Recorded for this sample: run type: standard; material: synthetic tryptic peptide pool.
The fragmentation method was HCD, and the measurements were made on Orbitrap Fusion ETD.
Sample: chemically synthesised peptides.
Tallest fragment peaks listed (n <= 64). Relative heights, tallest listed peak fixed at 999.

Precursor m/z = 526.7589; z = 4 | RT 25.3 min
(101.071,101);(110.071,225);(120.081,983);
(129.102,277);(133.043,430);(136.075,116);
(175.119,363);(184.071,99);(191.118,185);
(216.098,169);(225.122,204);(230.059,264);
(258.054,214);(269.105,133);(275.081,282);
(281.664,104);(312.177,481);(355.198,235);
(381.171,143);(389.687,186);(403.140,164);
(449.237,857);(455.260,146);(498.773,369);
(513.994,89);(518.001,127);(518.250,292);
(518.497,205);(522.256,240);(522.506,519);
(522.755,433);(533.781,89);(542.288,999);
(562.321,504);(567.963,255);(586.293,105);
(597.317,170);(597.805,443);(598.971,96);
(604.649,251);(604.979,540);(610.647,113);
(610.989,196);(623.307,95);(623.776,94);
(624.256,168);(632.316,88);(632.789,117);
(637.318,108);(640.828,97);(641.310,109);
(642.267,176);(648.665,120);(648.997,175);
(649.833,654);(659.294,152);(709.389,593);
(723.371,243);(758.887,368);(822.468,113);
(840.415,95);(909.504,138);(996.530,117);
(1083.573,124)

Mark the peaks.
542.29 -> y9++ | 120.08 -> immonium F | 449.24 -> y3 | 649.83 -> y11++ | 709.39 -> y5 | 522.51 -> parent-NH3++++ | 562.32 -> y4 | 312.18 -> y2 | 597.81 -> y10-NH3++ | 522.76 -> parent-NH3++++ iso1 | 133.04 -> immonium C(cam) | 498.77 -> y8++ | 758.89 -> y13++ | 175.12 -> y1 | 567.96 -> y15+++ | 723.37 -> y12++ | 522.26 -> parent-H2O++++ | 355.20 -> y5++ | 110.07 -> immonium H | 225.12 -> y3++ | 642.27 -> b6-NH3 | 597.32 -> y10-H2O++ | 216.10 -> int SQ | 403.14 -> b3 | 659.29 -> b6 | 455.26 -> y7++ | 909.50 -> y7 | 1083.57 -> y9 | 996.53 -> y8 | 822.47 -> y6 | 281.66 -> y4++ | 101.07 -> immonium Q | 640.83 -> y11-H2O++ | 533.78 -> y9-NH3++

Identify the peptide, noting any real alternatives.
NQC[Carbamidomethyl]GKAFSQSSSLFLHHR 95%

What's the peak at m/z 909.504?
The peak at m/z 909.504 comes from y7, that is, the last 7 residues (SLFLHHR), charge 1+.

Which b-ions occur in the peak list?
b3 and b6.

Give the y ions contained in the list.
y1, y2, y3, y4, y5, y6, y7, y8, y9, y11, y12, y13 and y15.

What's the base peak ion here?
m/z 542.288 corresponds to y9++, i.e. the last 9 residues (SSSLFLHHR), charge 2+.